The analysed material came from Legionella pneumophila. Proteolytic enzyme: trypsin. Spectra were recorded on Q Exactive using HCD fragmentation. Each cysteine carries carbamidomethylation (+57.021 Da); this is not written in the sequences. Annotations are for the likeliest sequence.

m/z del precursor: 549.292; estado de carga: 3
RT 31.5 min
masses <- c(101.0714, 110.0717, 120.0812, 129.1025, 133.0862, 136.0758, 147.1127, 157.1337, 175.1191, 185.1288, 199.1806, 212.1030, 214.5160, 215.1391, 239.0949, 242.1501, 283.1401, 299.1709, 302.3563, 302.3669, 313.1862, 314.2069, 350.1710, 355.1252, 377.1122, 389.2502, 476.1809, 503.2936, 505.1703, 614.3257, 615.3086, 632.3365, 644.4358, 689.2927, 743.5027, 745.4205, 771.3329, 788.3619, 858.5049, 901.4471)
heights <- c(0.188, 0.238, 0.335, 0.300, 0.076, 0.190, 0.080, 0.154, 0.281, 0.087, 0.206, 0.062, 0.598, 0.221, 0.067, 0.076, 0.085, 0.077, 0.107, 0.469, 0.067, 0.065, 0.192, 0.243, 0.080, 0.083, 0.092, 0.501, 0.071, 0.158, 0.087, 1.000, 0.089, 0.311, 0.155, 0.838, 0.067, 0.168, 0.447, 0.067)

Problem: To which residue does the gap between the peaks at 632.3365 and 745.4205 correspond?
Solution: Between the peaks lies a gap of 113.0840, matching leucine or isoleucine (L/I), for which the residue mass is 113.0841.

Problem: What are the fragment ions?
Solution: [(632.3365, "y5"), (745.4205, "y6"), (503.2936, "y4"), (858.5049, "y7"), (689.2927, "b6"), (175.1191, "y1"), (215.1391, "internal-TI"), (101.0714, "immonium Q"), (788.3619, "b7"), (614.3257, "y5-H2O"), (157.1337, "a2"), (476.1809, "internal-NM(ox)DV"), (615.3086, "y5-NH3"), (185.1288, "b2"), (389.2502, "y3"), (377.1122, "internal-NM(ox)D"), (505.1703, "internal-QNM(ox)D"), (313.1862, "b3"), (771.3329, "b7-NH3"), (901.4471, "b8")]

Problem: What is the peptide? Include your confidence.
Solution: IAQNM(ox)DVLIENTIR
P(correct): 0.99
Lower-ranked matches: none in contention